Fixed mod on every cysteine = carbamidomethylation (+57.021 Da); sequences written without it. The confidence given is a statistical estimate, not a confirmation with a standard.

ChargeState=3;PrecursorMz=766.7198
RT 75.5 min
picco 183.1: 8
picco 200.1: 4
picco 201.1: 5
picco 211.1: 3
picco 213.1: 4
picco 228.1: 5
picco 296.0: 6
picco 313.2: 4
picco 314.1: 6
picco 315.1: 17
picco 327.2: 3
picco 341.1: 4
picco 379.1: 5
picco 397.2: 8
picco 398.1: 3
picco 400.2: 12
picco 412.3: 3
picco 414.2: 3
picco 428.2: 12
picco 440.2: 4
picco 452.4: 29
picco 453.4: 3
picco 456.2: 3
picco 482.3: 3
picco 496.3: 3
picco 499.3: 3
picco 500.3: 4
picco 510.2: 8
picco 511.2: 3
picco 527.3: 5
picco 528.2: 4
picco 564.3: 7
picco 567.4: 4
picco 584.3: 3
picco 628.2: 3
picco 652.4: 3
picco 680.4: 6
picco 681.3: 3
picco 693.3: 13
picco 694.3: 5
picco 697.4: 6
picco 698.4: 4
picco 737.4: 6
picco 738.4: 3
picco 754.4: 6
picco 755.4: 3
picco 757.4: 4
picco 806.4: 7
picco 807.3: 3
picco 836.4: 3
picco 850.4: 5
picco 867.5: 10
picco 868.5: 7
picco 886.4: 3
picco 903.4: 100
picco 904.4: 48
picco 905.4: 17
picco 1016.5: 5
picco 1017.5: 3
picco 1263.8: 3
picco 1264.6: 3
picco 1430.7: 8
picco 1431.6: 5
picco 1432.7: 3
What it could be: no reliable match
Observed mass: 2297.138 Da

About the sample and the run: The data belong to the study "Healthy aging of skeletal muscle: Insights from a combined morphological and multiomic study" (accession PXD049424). Sample species: Homo sapiens. Sample details: material: skeletal muscle biopsy; clinical group: healthy (no neuromuscular disorder); extract: whole tissue protein lysate, tryptic digest. The digest was prepared with trypsin. Spectra were recorded on Orbitrap Fusion Lumos using HCD fragmentation. Fragment tolerance: 0.5 m/z.